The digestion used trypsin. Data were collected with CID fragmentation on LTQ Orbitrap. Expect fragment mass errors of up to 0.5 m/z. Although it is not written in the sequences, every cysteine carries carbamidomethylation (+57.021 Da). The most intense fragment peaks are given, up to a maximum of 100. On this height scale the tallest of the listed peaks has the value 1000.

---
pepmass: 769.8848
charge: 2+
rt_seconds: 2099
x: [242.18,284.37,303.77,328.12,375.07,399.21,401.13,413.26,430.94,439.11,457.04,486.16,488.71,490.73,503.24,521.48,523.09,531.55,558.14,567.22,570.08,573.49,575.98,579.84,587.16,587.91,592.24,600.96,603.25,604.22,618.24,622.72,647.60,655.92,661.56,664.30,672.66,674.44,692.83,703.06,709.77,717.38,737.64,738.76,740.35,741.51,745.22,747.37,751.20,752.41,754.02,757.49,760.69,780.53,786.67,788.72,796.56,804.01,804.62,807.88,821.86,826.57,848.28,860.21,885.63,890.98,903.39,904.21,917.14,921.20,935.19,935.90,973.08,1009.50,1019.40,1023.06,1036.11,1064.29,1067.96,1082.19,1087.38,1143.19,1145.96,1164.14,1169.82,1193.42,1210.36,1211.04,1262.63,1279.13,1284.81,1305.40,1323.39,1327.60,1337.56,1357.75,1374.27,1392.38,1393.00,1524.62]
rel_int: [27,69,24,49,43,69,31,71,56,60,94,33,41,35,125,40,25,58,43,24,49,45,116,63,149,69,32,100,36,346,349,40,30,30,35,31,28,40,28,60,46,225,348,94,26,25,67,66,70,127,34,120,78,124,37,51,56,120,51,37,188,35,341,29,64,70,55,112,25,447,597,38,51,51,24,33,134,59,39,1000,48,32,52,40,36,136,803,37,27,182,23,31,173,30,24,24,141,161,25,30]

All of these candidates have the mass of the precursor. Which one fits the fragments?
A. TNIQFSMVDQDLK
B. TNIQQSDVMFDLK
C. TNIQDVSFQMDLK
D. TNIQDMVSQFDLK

Answer: A
Count the b and y ions that match: 16 for A, 10 for B, 8 for C and 10 for D.

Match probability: 0.99
Explained peaks: 375.07 [y3]; 503.24 [y4]; 618.24 [y5]; 717.38 [y6]; 848.28 [y7]; 935.19 [y8]; 1082.19 [y9]; 1210.36 [y10]; 1323.39 [y11]; 457.04 [b4]; 604.22 [b5]; 921.20 [b8]; 1036.11 [b9]; 1279.13 [b11]; 1392.38 [b12]; 600.96 [y5-NH3]; 917.14 [y8-H2O]; 1064.29 [y9-H2O]; 1193.42 [y10-NH3]; 1305.40 [y11-H2O]; 439.11 [b4-H2O]; 587.16 [b5-NH3]; 804.01 [b7-H2O]; 904.21 [b8-NH3]; 1374.27 [b12-H2O]; 575.98 [a5]